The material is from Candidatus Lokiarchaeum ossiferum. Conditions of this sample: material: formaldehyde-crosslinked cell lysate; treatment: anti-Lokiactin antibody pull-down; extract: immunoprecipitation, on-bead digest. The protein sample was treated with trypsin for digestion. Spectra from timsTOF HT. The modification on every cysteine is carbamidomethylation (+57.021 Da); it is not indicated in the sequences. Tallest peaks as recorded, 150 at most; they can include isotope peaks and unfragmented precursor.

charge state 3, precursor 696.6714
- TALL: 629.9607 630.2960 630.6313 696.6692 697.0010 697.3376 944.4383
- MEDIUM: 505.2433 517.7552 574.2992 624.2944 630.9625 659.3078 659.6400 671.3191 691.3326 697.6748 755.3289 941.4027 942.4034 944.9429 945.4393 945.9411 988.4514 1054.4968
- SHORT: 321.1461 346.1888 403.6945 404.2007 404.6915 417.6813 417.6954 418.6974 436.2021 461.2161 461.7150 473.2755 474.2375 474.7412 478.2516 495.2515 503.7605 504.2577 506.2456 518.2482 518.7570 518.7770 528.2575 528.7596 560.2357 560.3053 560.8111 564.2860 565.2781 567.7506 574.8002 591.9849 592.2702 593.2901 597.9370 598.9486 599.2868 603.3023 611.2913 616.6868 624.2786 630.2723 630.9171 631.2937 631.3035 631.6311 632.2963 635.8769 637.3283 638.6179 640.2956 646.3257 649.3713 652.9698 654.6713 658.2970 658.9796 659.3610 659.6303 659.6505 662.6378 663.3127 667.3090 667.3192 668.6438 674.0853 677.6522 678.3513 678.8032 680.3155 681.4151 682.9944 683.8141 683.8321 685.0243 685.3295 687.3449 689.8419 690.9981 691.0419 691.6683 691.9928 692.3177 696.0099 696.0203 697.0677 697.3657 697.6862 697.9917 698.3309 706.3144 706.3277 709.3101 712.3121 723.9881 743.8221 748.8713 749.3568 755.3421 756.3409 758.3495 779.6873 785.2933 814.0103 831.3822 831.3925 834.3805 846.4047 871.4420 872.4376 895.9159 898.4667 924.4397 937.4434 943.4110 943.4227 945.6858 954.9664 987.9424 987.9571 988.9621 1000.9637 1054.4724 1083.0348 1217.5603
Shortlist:
* ISPEHIGHYLGEYSPTCK - secure, 99%
Molecular formula: C93H138N24O29S; Calculated mass: 2086.9782 Da; Precursor error: +6.8 ppm; Matched intensity: 59%; Bonds covered: 12 of 17; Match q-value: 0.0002; From protein: Small ribosomal subunit protein uS19 (rps19p, A0ABY6HXI8); Protein's organism: Candidatus Lokiarchaeum
Peak labels: 629.9607 y(16)+++; 696.6692 parent+++; 630.6313 y(16)+++ 2nd isotope; 697.3376 parent+++ 2nd isotope; 630.2960 y(16)+++ isotope; 697.0010 parent+++ isotope; 944.4383 y(16)++; 941.4027 y(8); 944.9429 y(16)++ isotope; 574.2992 b(10)++; 517.7552 b(9)++; 945.9411 y(16)++ 3rd isotope; 945.4393 y(16)++ 2nd isotope; 630.9625 y(16)+++ 3rd isotope; 942.4034 y(8) isotope; 505.2433 y(4); 697.6748 parent+++ 3rd isotope; 1054.4968 y(9); 592.2702 y(5); 574.8002 b(10)++ isotope; 987.9571 y(17)++; 871.4420 b(8); 872.4376 b(8) isotope; 506.2456 y(4) isotope; 755.3421 y(6); 690.9981 parent-NH3+++; 943.4110 y(8) 2nd isotope; 831.3925 y(14)++; 895.9159 y(15)++; 659.3610 b(6)-H2O; 706.3144 y(12)++; 748.8713 b(13)++; 564.2860 b(5); 1217.5603 y(10); 667.3192 b(12)++